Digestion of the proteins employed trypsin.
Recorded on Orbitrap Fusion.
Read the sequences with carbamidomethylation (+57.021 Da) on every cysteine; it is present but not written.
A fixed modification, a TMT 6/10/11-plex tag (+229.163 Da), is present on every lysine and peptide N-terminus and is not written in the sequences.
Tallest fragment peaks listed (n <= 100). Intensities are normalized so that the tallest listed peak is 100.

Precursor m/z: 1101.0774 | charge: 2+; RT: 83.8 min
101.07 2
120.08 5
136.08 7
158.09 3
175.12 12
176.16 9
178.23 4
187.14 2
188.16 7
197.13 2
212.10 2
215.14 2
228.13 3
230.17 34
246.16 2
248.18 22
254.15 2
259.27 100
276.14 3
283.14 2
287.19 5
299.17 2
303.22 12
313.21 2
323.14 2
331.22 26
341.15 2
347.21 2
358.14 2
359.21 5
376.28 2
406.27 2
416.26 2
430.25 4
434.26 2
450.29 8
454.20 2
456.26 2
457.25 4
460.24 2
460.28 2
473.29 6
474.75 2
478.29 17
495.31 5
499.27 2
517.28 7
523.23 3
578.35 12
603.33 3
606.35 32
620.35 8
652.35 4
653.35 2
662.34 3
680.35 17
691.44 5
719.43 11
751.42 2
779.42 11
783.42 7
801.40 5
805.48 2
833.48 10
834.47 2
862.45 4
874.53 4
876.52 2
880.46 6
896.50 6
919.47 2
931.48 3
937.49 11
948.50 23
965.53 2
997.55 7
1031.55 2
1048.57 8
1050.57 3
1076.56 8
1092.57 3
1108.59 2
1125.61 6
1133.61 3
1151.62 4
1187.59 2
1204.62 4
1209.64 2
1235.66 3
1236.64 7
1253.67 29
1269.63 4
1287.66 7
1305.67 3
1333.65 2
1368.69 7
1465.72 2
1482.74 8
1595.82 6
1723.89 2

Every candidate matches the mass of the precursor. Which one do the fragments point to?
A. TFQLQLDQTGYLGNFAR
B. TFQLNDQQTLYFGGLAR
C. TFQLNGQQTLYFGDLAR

TFQLNDQQTLYFGGLAR, candidate B. Count of matched b and y ions: 10 for A, 24 for B and 12 for C.

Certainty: very high, 99%
Marked peaks: 101.07 (imm Q); 120.08 (imm F); 136.08 (imm Y); 158.09 (y1-NH3); 175.12 (y1); 187.14 (int. TL-CO); 197.13 (int. TL-H2O); 215.14 (int. TL); 228.13 (int. LN); 230.17 (tag ion); 246.16 (y2); 276.14 (int. FQ); 299.17 (int. GGLA); 303.22 (a1); 331.22 (b1); 358.14 (int. NDQ); 416.26 (y4); 450.29 (a2); 456.26 (y5-NH3); 460.28 (b2-H2O); 473.29 (y5); 478.29 (b2); 499.27 (y9++); 578.35 (a3); 603.33 (y6-NH3); 606.35 (b3); 620.35 (y6); 691.44 (a4); 719.43 (b4); 783.42 (y7); 805.48 (a5); 833.48 (b5); 896.50 (y8); 931.48 (b6-NH3); 948.50 (b6); 997.55 (y9); 1076.56 (b7); 1092.57 (prec-NH3++); 1108.59 (y10-NH3); 1125.61 (y10); 1187.59 (b8-NH3); 1204.62 (b8); 1235.66 (y11-H2O); 1236.64 (y11-NH3); 1253.67 (y11); 1287.66 (b9-H2O); 1305.67 (b9); 1368.69 (y12); 1465.72 (y13-NH3); 1482.74 (y13); 1595.82 (y14); 1723.89 (y15)